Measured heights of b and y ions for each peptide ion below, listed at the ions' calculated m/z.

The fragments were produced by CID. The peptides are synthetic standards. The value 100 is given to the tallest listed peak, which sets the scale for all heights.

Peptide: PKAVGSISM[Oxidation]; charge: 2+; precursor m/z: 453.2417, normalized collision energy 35
166.053	59	y1
226.155	20	b2
253.085	100	y2
297.192	15	b3
327.203	25	b7(2+)
366.169	30	y3
370.719	9	b8(2+)
396.261	76	b4
404.715	3	y8(2+)
510.223	58	y5
540.314	29	b6
609.291	19	y6
653.398	90	b7
680.328	19	y7
740.430	74	b8
808.423	10	y8

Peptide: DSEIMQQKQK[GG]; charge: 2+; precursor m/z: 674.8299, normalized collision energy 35
203.066	3	b2
261.156	35	y1
332.109	43	b3
387.217	2	y5(2+)
389.214	17	y2
445.193	46	b4
452.737	7	y6(2+)
509.279	20	y7(2+)
517.309	65	y3
573.800	12	y8(2+)
576.233	28	b5
617.316	87	y9(2+)
645.368	44	y4
704.292	15	b6
773.426	56	y5
832.351	24	b7
904.467	100	y6
960.445	9	b8
1017.551	16	y7
1088.504	48	b9

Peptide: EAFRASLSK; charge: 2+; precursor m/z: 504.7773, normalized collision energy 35
147.113	8	y1
201.087	8	b2
217.634	3	y4(2+)
234.145	35	y2
288.150	3	b5(2+)
331.203	5	y6(2+)
347.229	13	y3
348.155	7	b3
388.208	3	b7(2+)
404.737	17	y7(2+)
431.725	17	b8(2+)
434.261	22	y4
440.256	68	y8(2+)
575.294	20	b5
661.399	15	y6
662.326	30	b6
775.410	85	b7
808.468	17	y7
862.442	100	b8
879.505	7	y8

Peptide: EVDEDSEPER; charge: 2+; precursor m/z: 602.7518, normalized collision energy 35
175.119	2	y1
229.118	3	b2
304.162	2	y2
401.214	100	y3
473.188	3	b4
488.696	10	y8(2+)
530.257	17	y4
538.231	2	y9(2+)
588.215	4	b5
617.289	23	y5
675.247	2	b6
732.316	28	y6
804.289	9	b7
861.358	7	y7
976.385	22	y8
1030.385	2	b9

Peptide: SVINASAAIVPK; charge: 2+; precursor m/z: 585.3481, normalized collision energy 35
187.108	8	b2
244.166	55	y2
300.192	11	b3
343.234	65	y3
414.235	7	b4
435.756	2	y9(2+)
456.318	11	y4
485.272	23	b5
492.298	100	y10(2+)
527.355	18	y5
541.832	1	y11(2+)
572.304	8	b6
598.392	17	y6
643.341	7	b7
685.424	51	y7
714.378	10	b8
756.461	19	y8
827.462	53	b9
870.504	54	y9
926.531	72	b10
983.588	32	y10
1023.583	1	b11